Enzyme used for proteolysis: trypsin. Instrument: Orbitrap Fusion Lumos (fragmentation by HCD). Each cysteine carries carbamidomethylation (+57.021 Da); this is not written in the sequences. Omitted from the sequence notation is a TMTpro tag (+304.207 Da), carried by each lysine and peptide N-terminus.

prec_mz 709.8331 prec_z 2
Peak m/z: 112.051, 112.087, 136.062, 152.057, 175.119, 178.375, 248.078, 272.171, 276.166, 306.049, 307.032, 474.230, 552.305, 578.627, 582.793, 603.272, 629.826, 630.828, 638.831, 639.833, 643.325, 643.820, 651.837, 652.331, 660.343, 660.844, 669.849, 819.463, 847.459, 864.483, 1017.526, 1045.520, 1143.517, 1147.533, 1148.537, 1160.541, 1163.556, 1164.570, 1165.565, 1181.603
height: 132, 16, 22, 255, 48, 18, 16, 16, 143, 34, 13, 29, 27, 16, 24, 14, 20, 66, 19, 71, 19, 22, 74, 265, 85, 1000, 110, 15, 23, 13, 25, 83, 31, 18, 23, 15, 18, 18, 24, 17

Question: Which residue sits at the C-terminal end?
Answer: Arginine [R].

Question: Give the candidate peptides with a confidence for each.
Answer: {"QREES(+79.97)ETR": "98%"}

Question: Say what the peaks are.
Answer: 112.09 (immonium R-NH3), 175.12 (y1), 276.17 (y2), 474.23 (y4-H3PO4), 603.27 (y5-H3PO4), 660.84 (parent-H3PO4(2+)), 819.46 (a4), 847.46 (b4), 1045.52 (b6-H3PO4), 1143.52 (b6)

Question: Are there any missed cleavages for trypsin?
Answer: 1 missed, following R2.

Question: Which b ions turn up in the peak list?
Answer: b4 and b6.

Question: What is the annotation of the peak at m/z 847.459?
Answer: m/z 847.459: b4, the first 4 residues (QREE), charge 1+.

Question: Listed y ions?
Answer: y1 and y2.